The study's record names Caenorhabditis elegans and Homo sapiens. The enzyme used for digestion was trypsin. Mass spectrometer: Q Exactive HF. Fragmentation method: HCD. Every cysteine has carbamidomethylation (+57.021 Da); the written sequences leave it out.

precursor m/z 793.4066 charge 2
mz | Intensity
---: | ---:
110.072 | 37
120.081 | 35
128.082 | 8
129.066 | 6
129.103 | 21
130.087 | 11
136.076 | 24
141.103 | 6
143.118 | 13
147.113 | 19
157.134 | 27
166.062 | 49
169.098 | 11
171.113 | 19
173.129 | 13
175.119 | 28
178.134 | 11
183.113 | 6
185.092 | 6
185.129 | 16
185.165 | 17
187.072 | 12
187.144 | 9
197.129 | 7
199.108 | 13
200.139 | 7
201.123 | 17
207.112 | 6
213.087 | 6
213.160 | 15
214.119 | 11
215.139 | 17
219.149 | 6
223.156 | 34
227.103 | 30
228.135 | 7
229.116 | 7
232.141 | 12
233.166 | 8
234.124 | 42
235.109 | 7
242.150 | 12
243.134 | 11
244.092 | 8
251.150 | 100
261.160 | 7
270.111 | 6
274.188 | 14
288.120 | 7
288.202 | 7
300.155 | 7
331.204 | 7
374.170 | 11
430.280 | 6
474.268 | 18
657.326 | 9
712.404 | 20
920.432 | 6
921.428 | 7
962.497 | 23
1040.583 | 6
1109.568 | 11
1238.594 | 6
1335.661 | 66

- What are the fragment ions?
  175.119 y1 +R, 274.188 y2 +V, 474.268 y4 +AE, 962.497 y8, 1109.568 y9 +F, 1335.661 y11 +PE, 251.150 b2 +LH, 223.156 a2, 300.155 internal-LDA, 374.170 internal-PEF, 110.072 imm. H, 120.081 imm. F, 136.076 imm. Y

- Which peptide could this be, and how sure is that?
  LHPEFPYLDAEVR (0.99)

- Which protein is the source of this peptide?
  Probable glycerol-3-phosphate dehydrogenase, mitochondrial (gpdh-3, P90795, Caenorhabditis elegans), residues 528 to 540.

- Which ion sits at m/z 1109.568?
  m/z 1109.568 is due to y9, that is, the last 9 residues (FPYLDAEVR), charge 1+.

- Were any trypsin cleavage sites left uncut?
  Zero missed sites.